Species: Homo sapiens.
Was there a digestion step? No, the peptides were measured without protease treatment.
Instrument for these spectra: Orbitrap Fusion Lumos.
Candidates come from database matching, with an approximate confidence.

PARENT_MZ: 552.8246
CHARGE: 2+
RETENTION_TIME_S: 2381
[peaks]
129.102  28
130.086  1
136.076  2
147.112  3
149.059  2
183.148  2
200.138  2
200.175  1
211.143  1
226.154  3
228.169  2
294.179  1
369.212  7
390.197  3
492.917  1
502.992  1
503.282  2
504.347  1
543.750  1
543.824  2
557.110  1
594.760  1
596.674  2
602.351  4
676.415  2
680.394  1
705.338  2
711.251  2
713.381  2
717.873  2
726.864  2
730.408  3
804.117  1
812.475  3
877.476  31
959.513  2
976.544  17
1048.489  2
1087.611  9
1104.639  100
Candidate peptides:
#1 KVFQVLNEK 0.99
Calculated mass: 1103.6339 Da | Mass error: +0.7 ppm | Explained intensity: 80% | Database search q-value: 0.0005 | From protein: Dual specificity protein kinase TTK (TTK, P33981) | Protein's organism: Homo sapiens
Peak identities: precursor at 1104.639; y7 at 877.476; y1-H2O at 129.102; y8 at 976.544; y5 at 602.351; b7-NH3 at 812.475; y6 at 730.408; y1 at 147.112; y3 at 390.197; b2 at 228.169; y4 at 503.282; y8-NH3 at 959.513; precursor-H2O²⁺ at 543.824; y6-NH3 at 713.381; a2 at 200.175; y1-NH3 at 130.086; b2-NH3 at 211.143